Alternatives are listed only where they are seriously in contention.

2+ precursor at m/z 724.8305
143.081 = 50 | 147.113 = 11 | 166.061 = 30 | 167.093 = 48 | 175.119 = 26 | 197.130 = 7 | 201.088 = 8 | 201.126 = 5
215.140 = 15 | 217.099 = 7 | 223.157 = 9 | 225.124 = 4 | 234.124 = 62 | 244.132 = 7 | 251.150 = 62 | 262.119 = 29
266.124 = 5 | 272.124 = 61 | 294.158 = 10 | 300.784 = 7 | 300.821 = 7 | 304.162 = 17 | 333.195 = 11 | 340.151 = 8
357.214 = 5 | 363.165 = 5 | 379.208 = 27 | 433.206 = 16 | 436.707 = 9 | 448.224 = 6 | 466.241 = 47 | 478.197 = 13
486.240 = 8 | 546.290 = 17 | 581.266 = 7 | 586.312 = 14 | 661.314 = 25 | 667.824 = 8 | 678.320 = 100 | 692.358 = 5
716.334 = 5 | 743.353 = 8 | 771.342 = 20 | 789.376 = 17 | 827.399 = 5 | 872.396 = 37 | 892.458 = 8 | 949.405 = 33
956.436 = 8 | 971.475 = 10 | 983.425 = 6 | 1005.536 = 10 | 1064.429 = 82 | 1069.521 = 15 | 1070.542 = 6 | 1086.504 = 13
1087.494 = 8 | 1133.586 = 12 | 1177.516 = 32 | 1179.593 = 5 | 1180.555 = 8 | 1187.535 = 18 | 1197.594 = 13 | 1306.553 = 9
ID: NFTDVH[Carbamidomethyl]PDYGAR
Estimated confidence: 90%
Modified residues: carbamidomethylation on H6
Molecular formula: C63H89N19O21
Matched intensity: 35%
Bonds covered: 8 of 11
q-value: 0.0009
Protein: Catalase (Cat, P04762)
Residues: 481-492
Taxon: Rattus norvegicus
Labelled peaks: 175.119 y1 | 466.241 y4 | 581.266 y5 | 678.320 y6 | 872.396 y7 | 436.707 y7^2 | 971.475 y8 | 486.240 y8^2 | 1086.504 y9 | 1187.535 y10 | 262.119 b2 | 363.165 b3 | 478.197 b4 | 771.342 b6 | 983.425 b8 | 234.124 a2 | 743.353 a6

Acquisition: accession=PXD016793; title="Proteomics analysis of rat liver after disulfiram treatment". The material is from Rattus norvegicus. Peptides were produced with trypsin as the protease. Fragmentation: HCD; instrument: Q Exactive.